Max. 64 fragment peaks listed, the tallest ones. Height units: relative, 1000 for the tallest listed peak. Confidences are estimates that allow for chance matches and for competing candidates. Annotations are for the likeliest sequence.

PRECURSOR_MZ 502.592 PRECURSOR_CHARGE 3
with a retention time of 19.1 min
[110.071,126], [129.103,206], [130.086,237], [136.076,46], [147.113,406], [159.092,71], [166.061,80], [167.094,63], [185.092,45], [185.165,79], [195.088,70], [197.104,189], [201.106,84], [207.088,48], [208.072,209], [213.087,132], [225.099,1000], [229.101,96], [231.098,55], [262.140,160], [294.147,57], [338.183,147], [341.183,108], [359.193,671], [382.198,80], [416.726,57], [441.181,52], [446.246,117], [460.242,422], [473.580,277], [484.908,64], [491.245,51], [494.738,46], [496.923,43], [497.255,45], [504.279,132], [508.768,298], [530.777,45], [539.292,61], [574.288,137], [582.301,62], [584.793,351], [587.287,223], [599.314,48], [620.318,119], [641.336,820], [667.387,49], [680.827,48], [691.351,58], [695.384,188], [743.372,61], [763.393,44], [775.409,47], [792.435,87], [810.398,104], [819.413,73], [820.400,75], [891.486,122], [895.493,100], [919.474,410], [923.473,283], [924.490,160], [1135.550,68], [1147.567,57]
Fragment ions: y(1) at 147.11 | y(7) at 820.40 | y(8) at 919.47 | y(8)++ at 460.24 | y(9)++ at 508.77 | b(6) at 587.29 | y(1)-H2O at 129.10 | y(1)-NH3 at 130.09 | prec-NH3+++ at 496.92 | prec-NH3+++ M+1 at 497.26
Call: LAGM[+15.9949]TPVREESTAK [90%]
Bonds covered: 4 of 13 | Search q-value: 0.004 | Protein: G protein-regulated inducer of neurite outgrowth 3 (GPRIN3, Q6ZVF9) | Location: 440-453 | Measured neutral mass: 1504.754 Da

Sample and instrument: The sample originates from Homo sapiens. Proteomic analysis of colon biopsy tissue from ulcerative colitis patients, comparing responders and non-responders to infliximab, and severe versus mild disease without infliximab history. The aim is to identify candidate drug targets and predictors of non-response to infliximab. Sample details: material: colon biopsy tissue; clinical group: severe ulcerative colitis; treatment: none (no infliximab history). Enzyme used for proteolysis: trypsin. The mass spectrometer used was Orbitrap Exploris 480, with HCD as the fragmentation method.